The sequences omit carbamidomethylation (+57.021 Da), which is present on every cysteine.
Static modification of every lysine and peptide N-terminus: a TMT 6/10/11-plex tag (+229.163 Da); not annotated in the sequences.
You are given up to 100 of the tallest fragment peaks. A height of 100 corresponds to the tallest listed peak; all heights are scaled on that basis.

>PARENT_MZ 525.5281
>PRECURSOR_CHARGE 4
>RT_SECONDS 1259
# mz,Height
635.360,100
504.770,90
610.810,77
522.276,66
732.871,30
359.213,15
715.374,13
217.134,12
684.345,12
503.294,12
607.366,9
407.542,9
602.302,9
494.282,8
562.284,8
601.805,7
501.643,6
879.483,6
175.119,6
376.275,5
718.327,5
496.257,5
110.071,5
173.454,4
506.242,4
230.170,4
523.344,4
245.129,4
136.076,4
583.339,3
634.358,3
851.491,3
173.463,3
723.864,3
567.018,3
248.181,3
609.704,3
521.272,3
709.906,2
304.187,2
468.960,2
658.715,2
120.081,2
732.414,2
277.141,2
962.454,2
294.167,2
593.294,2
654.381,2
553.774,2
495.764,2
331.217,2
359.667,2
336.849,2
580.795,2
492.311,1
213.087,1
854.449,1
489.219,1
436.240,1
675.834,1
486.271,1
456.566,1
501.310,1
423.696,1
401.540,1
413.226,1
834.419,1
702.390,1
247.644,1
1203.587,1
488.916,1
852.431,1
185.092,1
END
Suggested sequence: EYIPFPDHRPDQISR, 99%
PTMs: only the fixed ones; Calculated mass: 2098.0799 Da; Matched intensity: 88%; Protein: Cilia- and flagella-associated protein 107 (CFAP107, Q8N1D5); Species: Homo sapiens; Observed mass: 2098.083 Da; Order taken from the database: P10-D11, Q12-S14
Peak assignments:
175.119  y1
503.294  y4
715.374  y6
436.240  y7(2+)
504.770  y8(2+)
336.849  y8(3+)
562.284  y9(2+)
610.810  y10(2+)
407.542  y10(3+)
684.345  y11(2+)
456.566  y11(3+)
732.871  y12(2+)
488.916  y12(3+)
359.213  b1
522.276  b2
635.360  b3
732.414  b4
879.483  b5
486.271  y4-NH3
854.449  y7-NH3
495.764  y8-H2O(2+)
496.257  y8-NH3(2+)
553.774  y9-NH3(2+)
1203.587  y10-NH3
601.805  y10-H2O(2+)
602.302  y10-NH3(2+)
675.834  y11-NH3(2+)
723.864  y12-H2O(2+)
331.217  a1
494.282  a2
607.366  a3
851.491  a5
521.272  prec-NH3(4+)
185.092  int(PD-CO)
213.087  int(PD)
217.134  int(PF-CO)
245.129  int(PF)
294.167  int(HR)
718.327  int(PDHRPD)
110.071  imm H
120.081  imm F
136.076  imm Y
230.170  tag ion

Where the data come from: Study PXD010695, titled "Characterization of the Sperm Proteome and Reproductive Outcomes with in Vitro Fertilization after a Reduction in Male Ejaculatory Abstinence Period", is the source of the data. The sample was prepared from Homo sapiens. Recorded for this sample: material: sperm from semen; clinical group: normal. The proteins underwent trypsin digestion. Peptides were fragmented with HCD and the spectra were recorded on Orbitrap Fusion.